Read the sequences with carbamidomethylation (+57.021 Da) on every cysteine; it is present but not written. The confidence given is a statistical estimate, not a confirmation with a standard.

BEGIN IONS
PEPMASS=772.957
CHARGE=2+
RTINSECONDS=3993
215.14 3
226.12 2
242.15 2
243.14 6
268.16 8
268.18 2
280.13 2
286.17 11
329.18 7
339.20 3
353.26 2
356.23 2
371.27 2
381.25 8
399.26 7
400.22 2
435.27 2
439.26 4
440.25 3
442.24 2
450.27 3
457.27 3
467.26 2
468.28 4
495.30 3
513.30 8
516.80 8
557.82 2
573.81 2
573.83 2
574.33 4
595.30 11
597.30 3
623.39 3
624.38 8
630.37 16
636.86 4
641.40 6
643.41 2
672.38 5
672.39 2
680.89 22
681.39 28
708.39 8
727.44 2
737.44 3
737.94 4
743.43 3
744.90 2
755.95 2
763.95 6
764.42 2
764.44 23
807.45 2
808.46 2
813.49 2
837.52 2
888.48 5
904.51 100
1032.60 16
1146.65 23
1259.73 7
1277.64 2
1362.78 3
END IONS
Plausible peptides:
1. AITLNKPVLCLFR	99%
Theoretical neutral mass: 1543.8909 Da
Explained intensity: 83%
Bonds covered: 10 of 12
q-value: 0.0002
Ion assignments:
435.27,y3+ +LFR
595.30,y4+ +C
708.39,y5+ +L
807.45,y6+ +V
904.51,y7+ +P
1032.60,y8+ +K
516.80,y8++
1146.65,y9+ +N
573.83,y9++
1259.73,y10+ +L
630.37,y10++
680.89,y11++ +T
737.44,y12++ +I
286.17,b3+ +AIT
399.26,b4+ +L
513.30,b5+ +N
641.40,b6+ +K
837.52,b8+ +PV
672.38,y11-NH3++
268.16,b3-H2O+
381.25,b4-H2O+
495.30,b5-H2O+
623.39,b6-H2O+
624.38,b6-NH3+
763.95,p-H2O++
764.44,p-NH3++
215.14,int. IT
243.14,int. NK
329.18,int. TLN
356.23,int. LNK
439.26,int. NKPV
681.39,y11++ 13C
737.94,y12++ 13C

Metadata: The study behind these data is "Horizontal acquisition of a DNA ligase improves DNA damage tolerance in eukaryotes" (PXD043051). Taxonomy: Adineta vaga. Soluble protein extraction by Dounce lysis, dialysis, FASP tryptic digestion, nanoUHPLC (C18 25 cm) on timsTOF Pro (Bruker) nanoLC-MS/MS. Recorded for this sample: material: whole animal soluble protein extract. The peptides result from digestion with trypsin. Acquisition was done on timsTOF Pro.